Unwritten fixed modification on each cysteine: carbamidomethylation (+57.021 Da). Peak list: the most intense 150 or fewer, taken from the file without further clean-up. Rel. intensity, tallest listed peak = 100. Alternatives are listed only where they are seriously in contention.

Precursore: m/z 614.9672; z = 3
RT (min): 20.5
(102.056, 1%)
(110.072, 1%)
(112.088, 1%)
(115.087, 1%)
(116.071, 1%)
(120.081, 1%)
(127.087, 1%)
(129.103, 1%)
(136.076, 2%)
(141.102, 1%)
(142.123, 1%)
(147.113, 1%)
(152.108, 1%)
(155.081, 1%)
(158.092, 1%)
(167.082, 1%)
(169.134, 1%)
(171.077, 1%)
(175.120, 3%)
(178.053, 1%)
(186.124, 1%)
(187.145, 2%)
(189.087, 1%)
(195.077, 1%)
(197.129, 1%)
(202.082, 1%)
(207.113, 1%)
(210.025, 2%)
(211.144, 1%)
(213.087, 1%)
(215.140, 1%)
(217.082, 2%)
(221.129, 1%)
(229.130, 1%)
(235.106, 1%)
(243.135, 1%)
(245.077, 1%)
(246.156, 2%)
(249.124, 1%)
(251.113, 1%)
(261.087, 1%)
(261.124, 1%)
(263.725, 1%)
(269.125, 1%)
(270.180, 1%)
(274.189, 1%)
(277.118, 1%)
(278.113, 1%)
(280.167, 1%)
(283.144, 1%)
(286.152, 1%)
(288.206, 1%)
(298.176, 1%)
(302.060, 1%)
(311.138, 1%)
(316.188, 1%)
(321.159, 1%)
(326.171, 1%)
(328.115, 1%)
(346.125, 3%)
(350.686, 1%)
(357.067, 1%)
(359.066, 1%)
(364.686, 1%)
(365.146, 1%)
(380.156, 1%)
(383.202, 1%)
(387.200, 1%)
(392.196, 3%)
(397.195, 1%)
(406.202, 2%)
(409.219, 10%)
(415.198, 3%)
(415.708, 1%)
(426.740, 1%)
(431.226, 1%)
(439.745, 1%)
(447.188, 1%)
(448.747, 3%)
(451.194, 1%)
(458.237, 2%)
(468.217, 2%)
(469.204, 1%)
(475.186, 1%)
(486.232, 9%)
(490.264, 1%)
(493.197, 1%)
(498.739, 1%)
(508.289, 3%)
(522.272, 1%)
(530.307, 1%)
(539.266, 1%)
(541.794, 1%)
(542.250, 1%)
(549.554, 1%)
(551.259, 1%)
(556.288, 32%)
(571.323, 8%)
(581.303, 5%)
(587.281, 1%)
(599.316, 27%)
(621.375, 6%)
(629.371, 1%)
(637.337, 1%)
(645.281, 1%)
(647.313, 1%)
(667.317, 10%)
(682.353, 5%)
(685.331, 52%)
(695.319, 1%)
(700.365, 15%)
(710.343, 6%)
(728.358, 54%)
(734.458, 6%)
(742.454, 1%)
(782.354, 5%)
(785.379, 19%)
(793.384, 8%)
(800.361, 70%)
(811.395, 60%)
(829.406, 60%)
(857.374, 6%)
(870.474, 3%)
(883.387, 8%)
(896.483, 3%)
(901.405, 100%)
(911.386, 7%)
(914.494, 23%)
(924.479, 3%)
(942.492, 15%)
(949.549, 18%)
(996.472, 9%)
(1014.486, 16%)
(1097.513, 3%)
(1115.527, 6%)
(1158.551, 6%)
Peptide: EREALETLTDEFYAR - 99%
PTMs: none | Formula: C80H123N21O29 | Calculated monoisotopic mass: 1841.8796 Da | Precursor mass error: +0.1 ppm | Intensity explained: 84% | Bond coverage: 13 of 14 | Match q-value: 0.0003 | Observed mass: 1841.880 Da
Peak annotations: 102.056 -> a1, 112.088 -> imm R-NH3, 120.081 -> imm F, 136.076 -> imm Y, 158.092 -> y1-NH3, 175.120 -> y1, 187.145 -> internal-TL-CO, 189.087 -> internal-TD-CO, 197.129 -> internal-TL-H2O, 215.140 -> internal-TL, 217.082 -> internal-TD, 229.130 -> y2-NH3, 235.106 -> b4-NH3++, 243.135 -> internal-LE, 245.077 -> internal-DE, 246.156 -> y2, 249.124 -> internal-EF-CO, 269.125 -> b2-NH3, 277.118 -> internal-EF, 283.144 -> internal-FY-CO, 286.152 -> b2, 298.176 -> internal-TLT-H2O, 311.138 -> internal-FY, 316.188 -> internal-TLT, 328.115 -> internal-TDE-H2O, 346.125 -> internal-TDE, 364.686 -> b6++, 387.200 -> a3, 392.196 -> y3-NH3, 406.202 -> b7-H2O++, 409.219 -> y3, 415.198 -> b3, 458.237 -> a4, 468.217 -> b4-H2O, 469.204 -> b4-NH3, 486.232 -> b4, 498.739 -> y8-H2O++, 522.272 -> b9++, 539.266 -> y4-NH3, 556.288 -> y4, 571.323 -> a5, 581.303 -> b5-H2O, 599.316 -> b5, 667.317 -> y5-H2O, 685.331 -> y5, 700.365 -> a6, 710.343 -> b6-H2O, 728.358 -> b6, 782.354 -> y6-H2O, 800.361 -> y6, 811.395 -> b7-H2O, 829.406 -> b7, 883.387 -> y7-H2O, 901.405 -> y7, 914.494 -> a8, 924.479 -> b8-H2O, 942.492 -> b8, 996.472 -> y8-H2O, 1014.486 -> y8, 1115.527 -> y9
Probably mixed in: YNSQLLSFVR, charge 2, m/z 613.83; its peaks: 274.189 -> y2, 278.113 -> b2, 365.146 -> b3, 508.289 -> y4, 621.375 -> y5, 734.458 -> y6, 949.549 -> y8

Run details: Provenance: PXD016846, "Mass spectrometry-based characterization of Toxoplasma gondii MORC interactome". Organisms in this study: Toxoplasma gondii RH and Toxoplasma gondii PRU. Sample details: genotype: HA-Flag-tagged MORC, ku80 knockout; material: parasite cell extract, affinity purified eluate gel band; treatment: anti-FLAG pull-down of MORC. Digestion enzyme: trypsin.